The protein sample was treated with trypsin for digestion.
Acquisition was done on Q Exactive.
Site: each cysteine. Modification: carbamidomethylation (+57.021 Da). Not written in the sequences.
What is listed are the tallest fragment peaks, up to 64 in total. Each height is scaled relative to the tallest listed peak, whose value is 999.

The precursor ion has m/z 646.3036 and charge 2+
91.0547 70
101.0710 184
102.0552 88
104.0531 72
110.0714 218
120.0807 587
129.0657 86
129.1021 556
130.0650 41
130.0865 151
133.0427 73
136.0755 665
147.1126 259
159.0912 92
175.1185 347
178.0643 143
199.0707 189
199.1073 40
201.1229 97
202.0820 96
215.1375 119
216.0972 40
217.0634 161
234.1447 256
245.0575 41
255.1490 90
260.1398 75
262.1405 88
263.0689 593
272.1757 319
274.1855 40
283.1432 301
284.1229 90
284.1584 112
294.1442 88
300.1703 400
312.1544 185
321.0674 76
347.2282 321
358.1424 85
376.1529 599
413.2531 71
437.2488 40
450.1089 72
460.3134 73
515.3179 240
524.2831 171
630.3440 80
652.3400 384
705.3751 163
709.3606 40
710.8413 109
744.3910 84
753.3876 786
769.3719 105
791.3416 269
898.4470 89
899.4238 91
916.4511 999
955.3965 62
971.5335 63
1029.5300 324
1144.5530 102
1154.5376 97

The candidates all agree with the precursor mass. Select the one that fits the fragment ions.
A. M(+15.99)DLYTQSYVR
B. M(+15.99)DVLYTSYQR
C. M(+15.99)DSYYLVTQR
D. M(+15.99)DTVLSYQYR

Option A. Ion types: b and y; matched: 11 for A, 4 for B, 4 for C and 4 for D.

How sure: 99%
Labelled peaks: [(101.0710, "imm Q"), (104.0531, "imm M"), (136.0755, "imm Y"), (175.1185, "y1"), (199.0707, "b2-CH4SO"), (216.0972, "int. QS"), (245.0575, "b2-H2O"), (263.0689, "b2"), (274.1855, "y2"), (312.1544, "b3-CH4SO"), (358.1424, "b3-H2O"), (376.1529, "b3"), (437.2488, "y3"), (524.2831, "y4"), (652.3400, "y5"), (753.3876, "y6"), (898.4470, "y7-H2O"), (899.4238, "y7-NH3"), (916.4511, "y7"), (1029.5300, "y8"), (1144.5530, "y9")]